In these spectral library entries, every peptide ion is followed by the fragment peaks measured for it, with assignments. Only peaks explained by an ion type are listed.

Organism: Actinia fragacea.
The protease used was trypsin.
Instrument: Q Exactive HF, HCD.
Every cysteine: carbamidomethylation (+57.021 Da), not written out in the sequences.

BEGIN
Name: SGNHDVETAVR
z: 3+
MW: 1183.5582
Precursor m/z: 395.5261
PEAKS
- m/z 102.055 (I=43) imm(E)
- m/z 110.071 (I=59) imm(H)
- m/z 112.087 (I=6) imm(R-NH3)
- m/z 117.066 (I=10) a2
- m/z 143.118 (I=6) int AV-CO
- m/z 145.061 (I=11) b2
- m/z 145.097 (I=6) int TA-CO
- m/z 158.092 (I=13) y1-NH3
- m/z 171.112 (I=7) int AV
- m/z 173.091 (I=10) int TA
- m/z 175.118 (I=89) y1
- m/z 223.639 (I=5) y4++
- m/z 252.108 (I=7) int NH
- m/z 253.092 (I=17) int HD
- m/z 256.097 (I=18) b5++
- m/z 257.160 (I=18) y2-NH3
- m/z 274.186 (I=37) y2
- m/z 345.223 (I=64) y3
- m/z 367.134 (I=5) int NHD
- m/z 424.155 (I=13) int GNHD
- m/z 446.270 (I=100) y4
- m/z 454.729 (I=7) y8-H2O++
- m/z 463.737 (I=6) y8++
- m/z 493.177 (I=9) b5-H2O
- m/z 494.161 (I=8) b5-NH3
- m/z 511.187 (I=72) b5
- m/z 540.262 (I=5) y10-H2O++
- m/z 540.758 (I=9) y10-NH3++
- m/z 549.268 (I=5) y10++
- m/z 557.302 (I=31) y5-H2O
- m/z 575.313 (I=29) y5
- m/z 582.260 (I=10) a6
- m/z 592.244 (I=8) b6-H2O
- m/z 610.255 (I=32) b6
- m/z 656.371 (I=5) y6-H2O
- m/z 674.381 (I=10) y6
- m/z 739.296 (I=10) b7
- m/z 771.395 (I=9) y7-H2O
- m/z 789.408 (I=12) y7
END
How sure: 99%